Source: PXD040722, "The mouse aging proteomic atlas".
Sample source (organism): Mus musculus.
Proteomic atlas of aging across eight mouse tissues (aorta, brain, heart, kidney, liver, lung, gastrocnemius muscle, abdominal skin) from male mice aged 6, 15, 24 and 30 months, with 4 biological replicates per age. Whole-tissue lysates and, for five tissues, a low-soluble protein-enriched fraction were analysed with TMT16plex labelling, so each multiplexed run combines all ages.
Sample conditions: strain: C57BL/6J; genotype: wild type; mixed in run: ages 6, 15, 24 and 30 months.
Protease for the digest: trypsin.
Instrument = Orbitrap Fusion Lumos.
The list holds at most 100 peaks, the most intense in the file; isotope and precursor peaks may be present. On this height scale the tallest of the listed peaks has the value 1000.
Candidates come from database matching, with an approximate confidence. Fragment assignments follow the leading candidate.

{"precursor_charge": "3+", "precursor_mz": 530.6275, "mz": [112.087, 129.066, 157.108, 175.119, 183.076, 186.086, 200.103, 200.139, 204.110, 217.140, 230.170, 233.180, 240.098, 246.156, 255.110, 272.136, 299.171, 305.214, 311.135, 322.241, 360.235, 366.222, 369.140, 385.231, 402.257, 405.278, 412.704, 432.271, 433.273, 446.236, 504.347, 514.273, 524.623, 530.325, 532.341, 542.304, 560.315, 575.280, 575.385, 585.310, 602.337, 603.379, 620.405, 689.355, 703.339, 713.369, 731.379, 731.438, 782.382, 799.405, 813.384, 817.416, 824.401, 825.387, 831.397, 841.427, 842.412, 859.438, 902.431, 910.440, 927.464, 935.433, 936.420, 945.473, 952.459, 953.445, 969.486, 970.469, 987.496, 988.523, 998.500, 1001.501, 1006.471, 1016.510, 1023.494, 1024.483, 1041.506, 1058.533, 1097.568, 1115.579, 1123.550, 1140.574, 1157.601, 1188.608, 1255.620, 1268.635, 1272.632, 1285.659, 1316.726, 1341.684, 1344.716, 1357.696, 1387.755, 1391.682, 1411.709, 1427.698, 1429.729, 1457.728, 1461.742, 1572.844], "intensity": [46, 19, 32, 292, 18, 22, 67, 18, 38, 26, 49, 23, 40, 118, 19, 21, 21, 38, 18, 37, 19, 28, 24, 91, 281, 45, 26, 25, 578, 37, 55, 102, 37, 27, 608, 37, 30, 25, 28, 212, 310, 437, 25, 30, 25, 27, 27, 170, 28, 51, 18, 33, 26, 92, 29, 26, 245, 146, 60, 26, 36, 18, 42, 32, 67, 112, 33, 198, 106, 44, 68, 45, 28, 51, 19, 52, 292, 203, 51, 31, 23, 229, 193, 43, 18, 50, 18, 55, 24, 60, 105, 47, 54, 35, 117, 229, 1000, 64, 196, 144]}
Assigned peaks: 175.119 -> y1 | 246.156 -> y2 | 402.257 -> y3 | 602.337 -> y5 | 731.379 -> y6 | 859.438 -> y7 | 987.496 -> y8 | 1058.533 -> y9 | 1157.601 -> y10 | 433.273 -> b1 | 532.341 -> b2 | 603.379 -> b3 | 731.438 -> b4 | 1188.608 -> b8 | 1344.716 -> b9 | 157.108 -> y1-H2O | 385.231 -> y3-NH3 | 514.273 -> y4-NH3 | 585.310 -> y5-NH3 | 713.369 -> y6-H2O | 841.427 -> y7-H2O | 842.412 -> y7-NH3 | 969.486 -> y8-H2O | 970.469 -> y8-NH3 | 1041.506 -> y9-NH3 | 1140.574 -> y10-NH3 | 405.278 -> a1 | 504.347 -> a2 | 575.385 -> a3 | 1316.726 -> a9 | 524.623 -> precursor-H2O+++ | 200.103 -> internal-AQ | 299.171 -> internal-VAQ | 112.087 -> imm. R-NH3 | 305.214 -> cleaved tag
Top hit: [TMTpro]-QVAQQEAERAR (confidence 99%)
Cleavages seen: 9 of 10; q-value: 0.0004; Species: Mus musculus; Observed mass: 1588.861 Da; Order not fixed by the main ion series: A7-E8